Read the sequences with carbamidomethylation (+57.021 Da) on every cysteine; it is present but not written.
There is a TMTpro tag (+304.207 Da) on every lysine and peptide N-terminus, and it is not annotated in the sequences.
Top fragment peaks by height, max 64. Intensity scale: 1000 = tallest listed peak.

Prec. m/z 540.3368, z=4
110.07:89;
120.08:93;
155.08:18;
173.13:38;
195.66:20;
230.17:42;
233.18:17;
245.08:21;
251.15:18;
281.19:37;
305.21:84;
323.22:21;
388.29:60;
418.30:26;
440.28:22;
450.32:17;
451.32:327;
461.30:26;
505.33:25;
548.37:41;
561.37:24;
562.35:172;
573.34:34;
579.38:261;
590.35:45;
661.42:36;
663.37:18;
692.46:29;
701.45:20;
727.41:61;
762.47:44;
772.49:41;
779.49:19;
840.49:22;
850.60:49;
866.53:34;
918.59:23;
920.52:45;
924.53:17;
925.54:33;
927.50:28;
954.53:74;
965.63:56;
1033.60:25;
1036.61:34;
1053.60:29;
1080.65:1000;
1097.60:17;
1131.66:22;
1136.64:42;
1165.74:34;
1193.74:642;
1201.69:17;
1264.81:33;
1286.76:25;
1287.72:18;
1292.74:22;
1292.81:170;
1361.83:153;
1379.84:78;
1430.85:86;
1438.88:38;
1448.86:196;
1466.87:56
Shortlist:
1) IKDDIVSSLQK | 99%
Chemical formula: C78[13C]21H171N17[15N]6O28; Calculated monoisotopic mass: 2157.3191 Da; Explained intensity: 71%; Bond coverage: 10 of 10; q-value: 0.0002; Taxon: Rattus norvegicus; Stretches of unproven order: none
Marked peaks:
110.07:89 = ?;
120.08:93 = ?;
155.08:18 = ?;
173.13:38 = ?;
195.66:20 = ?;
230.17:42 = ?;
233.18:17 = ?;
245.08:21 = ?;
251.15:18 = ?;
281.19:37 = ?;
305.21:84 = tag ion;
323.22:21 = ?;
388.29:60 = ?;
418.30:26 = b1;
440.28:22 = ?;
450.32:17 = ?;
451.32:327 = y1;
461.30:26 = ?;
505.33:25 = ?;
548.37:41 = ?;
561.37:24 = y2-H2O;
562.35:172 = y2-NH3;
573.34:34 = ?;
579.38:261 = y2;
590.35:45 = ?;
661.42:36 = ?;
663.37:18 = internal KDD;
692.46:29 = y3;
701.45:20 = ?;
727.41:61 = ?;
762.47:44 = y4-NH3;
772.49:41 = ?;
779.49:19 = y4;
840.49:22 = ?;
850.60:49 = b2;
866.53:34 = y5;
918.59:23 = ?;
920.52:45 = ?;
924.53:17 = ?;
925.54:33 = ?;
927.50:28 = ?;
954.53:74 = ?;
965.63:56 = b3;
1033.60:25 = ?;
1036.61:34 = ?;
1053.60:29 = ?;
1080.65:1000 = b4;
1097.60:17 = ?;
1131.66:22 = ?;
1136.64:42 = ?;
1165.74:34 = a5;
1193.74:642 = b5;
1201.69:17 = ?;
1264.81:33 = a6;
1286.76:25 = ?;
1287.72:18 = ?;
1292.74:22 = ?;
1292.81:170 = b6;
1361.83:153 = b7-H2O;
1379.84:78 = b7;
1430.85:86 = ?;
1438.88:38 = a8;
1448.86:196 = b8-H2O;
1466.87:56 = b8

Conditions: Taxonomy: Rattus norvegicus. Proteins were digested with trypsin. MS used: Q Exactive HF.